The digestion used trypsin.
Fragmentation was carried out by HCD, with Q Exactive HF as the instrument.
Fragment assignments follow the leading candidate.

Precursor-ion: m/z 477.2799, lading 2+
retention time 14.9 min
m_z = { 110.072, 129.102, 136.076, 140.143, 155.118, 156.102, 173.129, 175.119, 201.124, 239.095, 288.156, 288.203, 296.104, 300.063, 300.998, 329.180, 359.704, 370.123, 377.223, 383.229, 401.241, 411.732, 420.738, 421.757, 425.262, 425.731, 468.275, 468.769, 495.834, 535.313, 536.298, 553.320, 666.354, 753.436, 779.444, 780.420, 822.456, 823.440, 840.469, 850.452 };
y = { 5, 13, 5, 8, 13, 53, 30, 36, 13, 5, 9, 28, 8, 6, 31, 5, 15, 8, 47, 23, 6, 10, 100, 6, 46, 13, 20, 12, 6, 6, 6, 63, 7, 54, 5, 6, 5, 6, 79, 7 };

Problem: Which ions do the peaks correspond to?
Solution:
* 175.119 = y_1+ +R
* 288.203 = y_2+ +L
* 425.262 = y_3+ +H
* 553.320 = y_4+ +Q
* 753.436 = y_5+ +K[Lactyl]
* 377.223 = y_5++
* 840.469 = y_6+ +S
* 420.738 = y_6++
* 201.124 = b_2+ +LS
* 401.241 = b_3+ +K[Lactyl]
* 666.354 = b_5+ +QH
* 779.444 = b_6+ +L
* 535.313 = y_4-H2O+
* 536.298 = y_4-NH3+
* 822.456 = y_6-H2O+
* 823.440 = y_6-NH3+
* 411.732 = y_6-H2O++
* 383.229 = b_3-H2O+
* 173.129 = a_2+
* 468.275 = p-H2O++
* 468.769 = p-NH3++
* 288.156 = int SK[Lactyl]
* 329.180 = int K[Lactyl]Q
* 110.072 = imm(H)

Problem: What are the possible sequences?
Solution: LSK[Lactyl]QHLR
Conf.: 90%
Next best: none

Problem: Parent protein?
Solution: Glutamine synthetase (LOC113218024, A0A6J1TKB2, Frankliniella occidentalis), residues 284 to 290; it is shared, with other genes numbering 2.

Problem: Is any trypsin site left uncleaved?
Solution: None were missed.

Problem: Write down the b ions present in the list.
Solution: b2, b3, b5 and b6.